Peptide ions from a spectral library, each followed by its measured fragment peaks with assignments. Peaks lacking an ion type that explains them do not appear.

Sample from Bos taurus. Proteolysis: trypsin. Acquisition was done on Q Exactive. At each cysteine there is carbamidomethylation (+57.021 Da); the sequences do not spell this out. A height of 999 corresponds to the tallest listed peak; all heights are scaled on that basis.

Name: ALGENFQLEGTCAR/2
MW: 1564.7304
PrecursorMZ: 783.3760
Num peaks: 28
120.081 93 F immonium
157.134 517 a2
175.120 195 y1
185.129 336 b2
187.072 205 internal-GE
242.151 201 b3
301.116 235 internal-GEN
343.199 89 a4
371.194 91 b4
406.188 114 y3
448.184 95 internal-GENF
468.211 177 b5-NH3
485.237 79 b5
507.237 88 y4
564.258 738 y5
615.279 86 b6-NH3
632.305 113 b6
675.290 104 y6-H2O
693.301 889 y6
743.338 88 b7-NH3
806.385 999 y7
916.432 103 y8-H2O
917.419 127 y8-NH3
934.444 762 y8
1081.513 516 y9
1195.557 490 y10
1324.597 85 y11
1381.622 342 y12
Conf.: 99%